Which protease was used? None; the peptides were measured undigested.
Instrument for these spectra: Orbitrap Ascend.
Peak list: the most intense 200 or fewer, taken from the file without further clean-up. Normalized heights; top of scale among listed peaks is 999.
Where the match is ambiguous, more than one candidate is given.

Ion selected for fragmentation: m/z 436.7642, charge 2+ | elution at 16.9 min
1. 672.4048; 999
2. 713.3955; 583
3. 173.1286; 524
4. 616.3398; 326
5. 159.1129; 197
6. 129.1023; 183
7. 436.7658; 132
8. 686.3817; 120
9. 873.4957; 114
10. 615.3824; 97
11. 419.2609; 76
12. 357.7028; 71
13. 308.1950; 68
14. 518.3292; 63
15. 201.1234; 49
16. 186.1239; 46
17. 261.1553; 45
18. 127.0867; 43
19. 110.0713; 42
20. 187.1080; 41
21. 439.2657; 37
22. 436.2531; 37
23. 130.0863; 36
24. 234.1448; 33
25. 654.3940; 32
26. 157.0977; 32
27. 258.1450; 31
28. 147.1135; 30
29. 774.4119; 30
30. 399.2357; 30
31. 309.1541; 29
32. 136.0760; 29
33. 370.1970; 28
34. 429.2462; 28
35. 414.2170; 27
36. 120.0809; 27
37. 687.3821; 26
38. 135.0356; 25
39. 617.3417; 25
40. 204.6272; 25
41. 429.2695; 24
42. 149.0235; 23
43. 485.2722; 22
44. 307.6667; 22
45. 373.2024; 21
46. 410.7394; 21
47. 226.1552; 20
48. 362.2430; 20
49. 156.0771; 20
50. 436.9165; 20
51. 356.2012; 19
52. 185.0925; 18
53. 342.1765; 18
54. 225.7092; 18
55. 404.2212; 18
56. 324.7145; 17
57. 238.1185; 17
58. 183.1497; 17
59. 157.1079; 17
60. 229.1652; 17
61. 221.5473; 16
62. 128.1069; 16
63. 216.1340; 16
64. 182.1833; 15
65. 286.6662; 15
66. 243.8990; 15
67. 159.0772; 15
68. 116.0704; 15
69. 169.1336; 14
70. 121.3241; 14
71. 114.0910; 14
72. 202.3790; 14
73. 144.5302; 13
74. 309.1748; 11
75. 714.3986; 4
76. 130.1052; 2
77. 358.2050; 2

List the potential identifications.
- SIGPVGKSK (prob. 99%)

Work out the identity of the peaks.
- 672.4048: y7
- 173.1286: a2
- 129.1023: y1-H2O
- 436.7658: precursor++
- 615.3824: y6
- 419.2609: y4
- 308.1950: y6++
- 518.3292: y5
- 201.1234: b2
- 186.1239: GK internal
- 130.0863: y1-NH3
- 234.1448: y2
- 654.3940: y7-H2O
- 157.0977: VG internal
- 258.1450: b3
- 147.1135: y1
- 362.2430: y3
- 216.1340: y2-H2O
- 130.1052: y1-H2O isotope